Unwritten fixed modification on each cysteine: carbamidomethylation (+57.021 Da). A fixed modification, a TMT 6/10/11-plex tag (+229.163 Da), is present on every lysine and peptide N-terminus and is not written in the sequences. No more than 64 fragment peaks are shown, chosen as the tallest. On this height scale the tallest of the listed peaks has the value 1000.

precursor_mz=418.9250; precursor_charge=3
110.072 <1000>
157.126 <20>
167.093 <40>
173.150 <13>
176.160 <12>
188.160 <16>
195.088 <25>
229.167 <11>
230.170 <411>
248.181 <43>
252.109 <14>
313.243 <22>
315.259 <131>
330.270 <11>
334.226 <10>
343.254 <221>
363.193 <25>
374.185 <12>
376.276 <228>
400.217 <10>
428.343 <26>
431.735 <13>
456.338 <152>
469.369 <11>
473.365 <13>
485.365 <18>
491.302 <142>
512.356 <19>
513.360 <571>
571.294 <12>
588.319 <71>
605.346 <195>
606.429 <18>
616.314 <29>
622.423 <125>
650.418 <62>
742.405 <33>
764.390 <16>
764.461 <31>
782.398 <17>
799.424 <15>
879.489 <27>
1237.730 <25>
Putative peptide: IIGHNDK (confidence 0.99)
Formula: C50[13C]8H97N13[15N]2O15
Backbone bonds with an ion: 6 of 6
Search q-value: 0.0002
Source protein: Conserved virulence factor B (cvfB, Q99U93)
Position in protein: 205-211
Species: Staphylococcus aureus
Explained peaks: 376.276 -> y1 | 491.302 -> y2 | 605.346 -> y3 | 742.405 -> y4 | 799.424 -> y5 | 400.217 -> y5 2+ | 343.254 -> b1 | 456.338 -> b2 | 513.360 -> b3 | 650.418 -> b4 | 764.461 -> b5 | 879.489 -> b6 | 588.319 -> y3-NH3 | 363.193 -> y4-NH3 2+ | 782.398 -> y5-NH3 | 431.735 -> b6-NH3 2+ | 315.259 -> a1 | 428.343 -> a2 | 485.365 -> a3 | 622.423 -> a4 | 167.093 -> int(GH-CO) | 195.088 -> int(GH) | 252.109 -> int(HN) | 110.072 -> imm(H) | 230.170 -> cleaved tag

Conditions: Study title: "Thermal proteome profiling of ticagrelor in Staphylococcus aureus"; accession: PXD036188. The sample material stems from Staphylococcus aureus. Sample details: tmt mix: ticagrelor doses and temperatures (2D thermal proteome profiling). Digestion enzyme: trypsin. Note that the instrument was Q Exactive.